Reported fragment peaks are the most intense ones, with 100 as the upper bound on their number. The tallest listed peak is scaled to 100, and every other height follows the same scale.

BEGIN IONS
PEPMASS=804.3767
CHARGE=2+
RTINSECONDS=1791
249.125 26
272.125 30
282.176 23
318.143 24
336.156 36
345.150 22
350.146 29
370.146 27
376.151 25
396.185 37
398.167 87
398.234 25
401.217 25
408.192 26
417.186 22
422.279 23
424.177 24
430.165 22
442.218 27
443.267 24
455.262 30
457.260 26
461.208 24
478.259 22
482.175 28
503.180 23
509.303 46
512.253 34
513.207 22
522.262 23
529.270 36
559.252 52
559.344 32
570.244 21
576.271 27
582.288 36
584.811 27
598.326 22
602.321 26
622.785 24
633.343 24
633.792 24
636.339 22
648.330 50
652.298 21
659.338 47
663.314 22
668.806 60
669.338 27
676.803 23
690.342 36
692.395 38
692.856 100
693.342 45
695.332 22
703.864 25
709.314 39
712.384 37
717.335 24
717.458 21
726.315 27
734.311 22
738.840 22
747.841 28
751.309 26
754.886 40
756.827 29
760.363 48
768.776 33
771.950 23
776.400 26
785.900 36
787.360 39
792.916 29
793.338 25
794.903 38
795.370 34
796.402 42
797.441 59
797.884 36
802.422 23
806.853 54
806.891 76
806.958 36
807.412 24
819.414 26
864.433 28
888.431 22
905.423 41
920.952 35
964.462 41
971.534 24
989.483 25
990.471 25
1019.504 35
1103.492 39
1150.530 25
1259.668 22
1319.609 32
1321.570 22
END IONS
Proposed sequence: AAEFGNINTNWQDK (uncertain)
Peak labels: 668.806 = y11^2; 559.252 = y4-NH3; 905.423 = y7; 795.370 = p-H2O^2; 1319.609 = y11-NH3; 272.125 = b3; 576.271 = y4

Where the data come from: This sample is of Flavobacterium sp. F52 origin. The sample: strain: DSM2064 (UW101); material: whole cells; medium: minimal A medium with xyloglucan. The digest was prepared with trypsin. MS/MS acquired on Orbitrap Fusion.